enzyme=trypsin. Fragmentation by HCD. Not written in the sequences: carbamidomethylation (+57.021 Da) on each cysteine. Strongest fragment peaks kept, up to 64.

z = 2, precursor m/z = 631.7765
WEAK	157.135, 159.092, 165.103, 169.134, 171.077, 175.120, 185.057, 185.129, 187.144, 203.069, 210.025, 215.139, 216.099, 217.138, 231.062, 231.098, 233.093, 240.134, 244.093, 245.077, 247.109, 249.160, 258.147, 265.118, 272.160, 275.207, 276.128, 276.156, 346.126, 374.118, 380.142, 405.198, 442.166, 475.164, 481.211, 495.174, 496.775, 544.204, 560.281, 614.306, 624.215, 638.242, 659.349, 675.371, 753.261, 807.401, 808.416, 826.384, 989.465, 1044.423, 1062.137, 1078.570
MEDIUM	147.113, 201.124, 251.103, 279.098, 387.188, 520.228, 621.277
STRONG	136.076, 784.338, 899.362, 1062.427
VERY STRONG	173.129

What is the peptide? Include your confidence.
SIYDYTDEEK
Certainty: very high

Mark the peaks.
mz,ion
147.113,y(1)
276.156,y(2)
405.198,y(3)
520.228,y(4)
621.277,y(5)
784.338,y(6)
899.362,y(7)
1062.427,y(8)
201.124,b(2)
258.147,y(2)-H2O
387.188,y(3)-H2O
1044.423,y(8)-H2O
173.129,a(2)
245.077,DE internal
247.109,YT-H2O internal
251.103,YD-CO internal
265.118,YT internal
279.098,YD internal
346.126,TDE internal
374.118,DEE internal
475.164,TDEE internal
495.174,DYTD internal
136.076,immonium Y

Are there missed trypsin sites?
No missed cleavages.

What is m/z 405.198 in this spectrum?
At m/z 405.198: y(3), corresponding to the last 3 residues (EEK), charge 1+.

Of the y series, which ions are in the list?
y1, y2, y3, y4, y5, y6, y7 and y8.